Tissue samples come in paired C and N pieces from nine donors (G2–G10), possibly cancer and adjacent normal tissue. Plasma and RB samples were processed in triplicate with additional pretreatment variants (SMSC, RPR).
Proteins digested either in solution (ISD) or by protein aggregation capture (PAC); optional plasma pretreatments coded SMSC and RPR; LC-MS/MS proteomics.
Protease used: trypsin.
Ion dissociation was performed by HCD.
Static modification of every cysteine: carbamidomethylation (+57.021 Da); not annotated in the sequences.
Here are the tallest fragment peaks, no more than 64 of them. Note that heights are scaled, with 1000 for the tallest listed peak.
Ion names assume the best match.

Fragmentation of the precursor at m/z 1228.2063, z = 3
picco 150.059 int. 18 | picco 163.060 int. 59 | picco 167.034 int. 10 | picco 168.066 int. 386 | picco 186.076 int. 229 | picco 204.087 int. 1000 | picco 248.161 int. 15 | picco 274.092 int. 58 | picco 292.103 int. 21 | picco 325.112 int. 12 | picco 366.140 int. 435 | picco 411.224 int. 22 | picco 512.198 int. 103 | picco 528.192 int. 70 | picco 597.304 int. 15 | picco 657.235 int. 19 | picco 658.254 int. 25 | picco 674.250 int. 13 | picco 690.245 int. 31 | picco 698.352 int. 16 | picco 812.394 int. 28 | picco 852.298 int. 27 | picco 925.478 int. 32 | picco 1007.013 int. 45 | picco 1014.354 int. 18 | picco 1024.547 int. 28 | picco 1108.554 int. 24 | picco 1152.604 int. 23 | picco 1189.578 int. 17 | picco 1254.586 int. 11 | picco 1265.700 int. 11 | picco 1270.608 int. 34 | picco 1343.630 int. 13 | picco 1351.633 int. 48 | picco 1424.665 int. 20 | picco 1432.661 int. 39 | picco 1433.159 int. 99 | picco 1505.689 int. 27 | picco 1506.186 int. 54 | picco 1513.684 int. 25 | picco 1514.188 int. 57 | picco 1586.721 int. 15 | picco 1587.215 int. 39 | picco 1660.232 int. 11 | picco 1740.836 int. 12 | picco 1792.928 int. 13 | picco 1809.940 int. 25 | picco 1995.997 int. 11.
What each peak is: 248.16: y2 +TK, 411.22: y3 +Y, 597.30: y4 +W, 698.35: y5 +T, 812.39: y6 +N, 925.48: y7 +L, 1024.55: y8 +V, 1152.60: y9 +Q, 1265.70: y10 +L, 168.07: oxonium HexNAc-2H2O, 186.08: oxonium HexNAc-H2O, 204.09: oxonium HexNAc, 274.09: oxonium NeuAc-H2O, 292.10: oxonium NeuAc, 366.14: oxonium HexHexNAc, 528.19: oxonium Hex2HexNAc, 657.24: oxonium HexHexNAcNeuAc, 1007.01: Y1²⁺, 1108.55: Y2²⁺, 1189.58: Y3²⁺, 1270.61: Y4²⁺, 1351.63: Y5²⁺, 1809.94: Y0
Putative IDs: {"LNDTTLQVLNTWYTK plus an N-glycan near 1873 Da; its composition is open": "fairly high, 90%"}
Measured neutral mass: 3681.597 Da